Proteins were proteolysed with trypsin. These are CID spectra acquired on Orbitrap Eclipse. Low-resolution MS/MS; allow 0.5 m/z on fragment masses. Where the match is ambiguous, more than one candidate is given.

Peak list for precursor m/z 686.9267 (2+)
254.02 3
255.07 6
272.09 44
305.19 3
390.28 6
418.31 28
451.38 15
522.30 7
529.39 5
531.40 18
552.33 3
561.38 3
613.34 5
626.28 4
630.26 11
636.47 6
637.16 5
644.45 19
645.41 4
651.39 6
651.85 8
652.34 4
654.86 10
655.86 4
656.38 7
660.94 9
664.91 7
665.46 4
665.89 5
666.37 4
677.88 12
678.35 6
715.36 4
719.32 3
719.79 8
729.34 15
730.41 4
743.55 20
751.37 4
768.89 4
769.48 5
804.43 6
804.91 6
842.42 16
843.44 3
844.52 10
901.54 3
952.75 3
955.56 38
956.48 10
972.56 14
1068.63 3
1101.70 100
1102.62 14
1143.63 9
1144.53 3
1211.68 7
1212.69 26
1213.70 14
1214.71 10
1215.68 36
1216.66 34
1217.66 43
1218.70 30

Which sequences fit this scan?
(+304.21)-LLLVTGAEPR (confident)

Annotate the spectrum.
y2: 272.09
y5: 529.39
y6: 630.26
y7: 729.34
y8: 842.42
y9: 955.56
b1: 418.31
b2: 531.40
b3: 644.45
b4: 743.55
b5: 844.52
b6: 901.54
b7: 972.56
b8: 1101.70
y2-NH3: 255.07
y6-NH3: 613.34
a1: 390.28
p-H2O^2+: 677.88
b3 13C: 645.41
y7 13C: 730.41
y8 13C: 843.44
y9 13C: 956.48
b8 13C: 1102.62

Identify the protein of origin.
Ferredoxin reductase (KY5_2526c, A0A291Q7Y9), residues 107 to 116.

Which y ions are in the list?
y2, y5, y6, y7, y8 and y9.

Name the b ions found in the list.
b1, b2, b3, b4, b5, b6, b7 and b8.

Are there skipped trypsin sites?
None.